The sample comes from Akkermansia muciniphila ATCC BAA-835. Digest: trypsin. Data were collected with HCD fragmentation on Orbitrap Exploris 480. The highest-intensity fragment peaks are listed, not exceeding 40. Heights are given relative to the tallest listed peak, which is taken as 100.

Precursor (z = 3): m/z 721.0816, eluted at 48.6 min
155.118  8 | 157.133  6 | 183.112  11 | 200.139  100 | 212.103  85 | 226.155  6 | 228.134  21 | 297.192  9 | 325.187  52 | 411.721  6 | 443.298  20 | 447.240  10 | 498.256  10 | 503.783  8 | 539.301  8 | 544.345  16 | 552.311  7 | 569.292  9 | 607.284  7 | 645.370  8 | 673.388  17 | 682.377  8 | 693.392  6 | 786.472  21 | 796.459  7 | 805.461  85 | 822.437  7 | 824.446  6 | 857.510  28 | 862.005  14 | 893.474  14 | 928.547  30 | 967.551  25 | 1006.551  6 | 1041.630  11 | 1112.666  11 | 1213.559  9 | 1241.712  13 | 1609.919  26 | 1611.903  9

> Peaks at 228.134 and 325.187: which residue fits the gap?
That is a gap of 97.053, so it matches proline (P) (residue mass 97.053).

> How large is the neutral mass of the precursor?
Neutral mass = 3 × (m/z − 1.00728) = 2160.223 Da.

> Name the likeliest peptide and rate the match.
NLPNIPGTIEALAALETPKAK (prob. 99%)

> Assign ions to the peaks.
y4	443.298
y5	544.345
y6	673.388
y7	786.472
y8	857.510
y9	928.547
y10	1041.630
y11	1112.666
y12	1241.712
y16	1609.919
y16++	805.461
y17++	862.005
y19++	967.551
y19+++	645.370
b2	228.134
b3	325.187
b5	552.311
y16-H2O++	796.459
a2	200.139
a3	297.192
int PN	212.103
int PK	226.155
int PGTIE	498.256
int PGTIEA	569.292